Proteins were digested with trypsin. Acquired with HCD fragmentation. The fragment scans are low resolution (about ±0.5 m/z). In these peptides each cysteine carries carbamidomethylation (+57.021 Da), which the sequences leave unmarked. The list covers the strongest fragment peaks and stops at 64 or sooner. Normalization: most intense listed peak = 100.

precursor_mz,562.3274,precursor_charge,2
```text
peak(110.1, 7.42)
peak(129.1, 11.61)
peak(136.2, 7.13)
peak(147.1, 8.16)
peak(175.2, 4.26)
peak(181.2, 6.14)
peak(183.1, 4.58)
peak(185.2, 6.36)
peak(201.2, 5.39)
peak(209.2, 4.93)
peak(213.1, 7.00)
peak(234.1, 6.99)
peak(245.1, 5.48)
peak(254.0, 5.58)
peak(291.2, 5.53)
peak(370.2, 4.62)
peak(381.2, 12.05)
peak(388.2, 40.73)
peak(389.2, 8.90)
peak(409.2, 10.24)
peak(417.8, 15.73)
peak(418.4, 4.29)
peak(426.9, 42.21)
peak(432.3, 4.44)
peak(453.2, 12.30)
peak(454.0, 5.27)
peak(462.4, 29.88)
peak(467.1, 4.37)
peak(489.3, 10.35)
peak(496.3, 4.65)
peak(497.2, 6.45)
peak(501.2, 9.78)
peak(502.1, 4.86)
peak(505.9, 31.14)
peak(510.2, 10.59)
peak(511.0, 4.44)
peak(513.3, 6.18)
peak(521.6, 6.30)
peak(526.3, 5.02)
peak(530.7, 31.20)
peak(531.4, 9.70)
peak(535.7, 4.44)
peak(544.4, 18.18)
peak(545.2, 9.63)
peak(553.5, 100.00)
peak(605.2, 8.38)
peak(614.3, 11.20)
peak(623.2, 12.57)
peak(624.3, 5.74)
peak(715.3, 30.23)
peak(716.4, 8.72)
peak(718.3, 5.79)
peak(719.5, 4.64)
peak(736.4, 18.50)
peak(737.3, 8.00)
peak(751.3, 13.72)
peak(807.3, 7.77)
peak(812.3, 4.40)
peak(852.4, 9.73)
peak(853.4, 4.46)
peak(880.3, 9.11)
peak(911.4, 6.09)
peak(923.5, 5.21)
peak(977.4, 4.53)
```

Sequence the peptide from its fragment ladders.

Precursor m/z = 562.3274, charge = 2+, neutral mass = 1122.640 Da.

The y series goes from the C-terminus, and its starting value is water plus a proton (19.018):
y1 147.1: +128.1 = K/Q
y2 234.1: +87.0 = S
y3 291.2: +57.1 = G
y4 388.2: +97.0 = P
y5 501.2: +113.0 = L/I
y6 614.3: +113.1 = L/I
y7 715.3: +101.0 = T
y8 852.4: +137.1 = H
y9 923.5: +71.1 = A
From the final y ion to the full peptide (MH+): 200.1 = tentatively A + E, or L/I + S, or T + V, order unknown

Reading from the N-terminal end, the b series starts at a proton (1.007):
b2 201.2: +200.2 = tentatively A + E, or L/I + S, or T + V, order unknown
b4 409.2: +208.0 = tentatively A + H, order unknown
b5 510.2: +101.0 = T
b6 623.2: +113.0 = L/I
b7 736.4: +113.2 = L/I
b(n) 977.4: +241.0 = tentatively K/Q + L/I, order unknown
From: last b ion; to: whole peptide (MH+ - H2O); difference: 128.2 = K/Q

What the steps support is [200.2]AHTLLPGS(K/Q); they leave the rest open. L stands for leucine or isoleucine, which have the same mass.

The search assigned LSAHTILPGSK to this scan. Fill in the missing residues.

200.2 = LS (calculated 200.116)
Calculated mass 1122.640 Da; observed 1122.640 Da.

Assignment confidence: 99%
Annotated peaks: 110.1 = H immonium | 147.1 = y(1)+ | 183.1 = b(2)-H2O+ | 201.2 = b(2)+ | 234.1 = y(2)+ | 254.0 = b(3)-H2O+ | 291.2 = y(3)+ | 370.2 = y(4)-H2O+ | 381.2 = a(4)+ | 388.2 = y(4)+ | 389.2 = y(4)+ isotope | 409.2 = b(4)+ | 426.9 = y(8)++ | 453.2 = y(9)-H2O++ | 462.4 = y(9)++ | 489.3 = b(10)++ | 501.2 = y(5)+ | 505.9 = y(10)++ | 510.2 = b(5)+ | 553.5 = parent-H2O++ | 605.2 = b(6)-H2O+ | 614.3 = y(6)+ | 623.2 = b(6)+ | 624.3 = b(6)+ isotope | 715.3 = y(7)+ | 716.4 = y(7)+ isotope | 718.3 = b(7)-H2O+ | 736.4 = b(7)+ | 737.3 = b(7)+ isotope | 852.4 = y(8)+ | 853.4 = y(8)+ isotope | 923.5 = y(9)+ | 977.4 = b(10)+